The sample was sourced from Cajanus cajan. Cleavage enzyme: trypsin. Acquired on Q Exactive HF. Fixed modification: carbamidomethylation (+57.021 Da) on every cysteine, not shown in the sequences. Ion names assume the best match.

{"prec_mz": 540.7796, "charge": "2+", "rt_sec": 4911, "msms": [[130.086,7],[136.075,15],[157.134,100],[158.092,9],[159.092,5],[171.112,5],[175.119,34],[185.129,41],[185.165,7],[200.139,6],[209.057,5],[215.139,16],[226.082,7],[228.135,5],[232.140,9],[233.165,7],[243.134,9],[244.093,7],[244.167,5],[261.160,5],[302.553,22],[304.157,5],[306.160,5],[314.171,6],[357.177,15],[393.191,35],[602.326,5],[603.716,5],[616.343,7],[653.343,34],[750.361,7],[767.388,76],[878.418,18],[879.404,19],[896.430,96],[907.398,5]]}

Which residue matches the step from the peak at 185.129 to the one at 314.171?
Difference 129.042, in line with glutamate (E) (residue mass 129.043).

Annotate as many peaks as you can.
y1 +R = 175.119 | y2 +M = 306.160 | y3 +S = 393.191 | y5 +LF = 653.343 | y6 +N = 767.388 | y7 +E = 896.430 | b2 +AL = 185.129 | b3 +E = 314.171 | y1-NH3 = 158.092 | y6-NH3 = 750.361 | y7-H2O = 878.418 | y7-NH3 = 879.404 | a2 = 157.134 | internal NL-CO = 200.139 | internal LE-CO = 215.139 | internal EN-H2O = 226.082 | internal NL = 228.135 | internal LF-CO = 233.165 | internal LE = 243.134 | internal EN = 244.093 | internal LF = 261.160 | internal LEN = 357.177

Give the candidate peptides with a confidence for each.
ALENLFSMR, confident

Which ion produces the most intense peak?
The ion at m/z 157.134 is a2, corresponding to the first 2 residues (AL), charge 1+, minus CO.

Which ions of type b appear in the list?
b2 and b3.